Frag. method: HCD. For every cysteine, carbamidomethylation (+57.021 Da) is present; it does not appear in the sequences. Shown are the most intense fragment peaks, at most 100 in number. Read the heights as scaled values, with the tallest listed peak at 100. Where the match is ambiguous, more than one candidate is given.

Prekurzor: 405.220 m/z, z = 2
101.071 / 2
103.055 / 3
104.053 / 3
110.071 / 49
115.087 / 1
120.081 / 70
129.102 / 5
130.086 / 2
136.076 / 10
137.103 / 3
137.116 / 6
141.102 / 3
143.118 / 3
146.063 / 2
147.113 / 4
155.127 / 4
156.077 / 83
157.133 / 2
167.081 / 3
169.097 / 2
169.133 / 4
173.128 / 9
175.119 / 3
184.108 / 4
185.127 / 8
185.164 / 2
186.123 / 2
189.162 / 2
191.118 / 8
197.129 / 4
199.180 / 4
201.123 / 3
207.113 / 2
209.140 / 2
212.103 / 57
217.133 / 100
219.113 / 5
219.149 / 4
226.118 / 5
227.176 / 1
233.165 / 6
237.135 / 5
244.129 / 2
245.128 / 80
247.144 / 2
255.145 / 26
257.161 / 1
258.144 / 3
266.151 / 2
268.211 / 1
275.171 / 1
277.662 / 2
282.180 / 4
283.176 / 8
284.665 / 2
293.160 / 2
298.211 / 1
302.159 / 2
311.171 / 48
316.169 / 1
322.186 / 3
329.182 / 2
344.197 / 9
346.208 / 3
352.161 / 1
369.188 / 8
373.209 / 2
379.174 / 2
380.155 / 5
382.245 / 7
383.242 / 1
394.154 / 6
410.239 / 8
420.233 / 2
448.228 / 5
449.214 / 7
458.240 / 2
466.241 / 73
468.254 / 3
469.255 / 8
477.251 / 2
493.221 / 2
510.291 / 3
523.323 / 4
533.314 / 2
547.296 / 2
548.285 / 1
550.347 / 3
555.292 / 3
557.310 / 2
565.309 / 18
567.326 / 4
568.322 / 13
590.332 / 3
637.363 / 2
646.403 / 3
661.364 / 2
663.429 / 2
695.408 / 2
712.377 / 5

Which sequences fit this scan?
PFVPNVH
Confidence in the match: 99%

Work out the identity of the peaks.
H immonium 110.071, F immonium 120.081, y1 156.077, internal-VP-CO 169.133, internal-PN-CO 184.108, internal-VP 197.129, internal-PN 212.103, a2 217.133, internal-FV-CO 219.149, y2-H2O 237.135, b2 245.128, internal-FV 247.144, y2 255.145, internal-VPN 311.171, b3 344.197, y3-NH3 352.161, y3 369.188, internal-VPNV 410.239, y4-H2O 448.228, y4-NH3 449.214, internal-FVPN 458.240, y4 466.241, y5-NH3 548.285, b5 555.292, y5 565.309, y6 712.377

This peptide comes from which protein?
Eukaryotic peptide chain release factor GTP-binding subunit ERF3B (GSPT2, Q8IYD1), residues 58 to 64.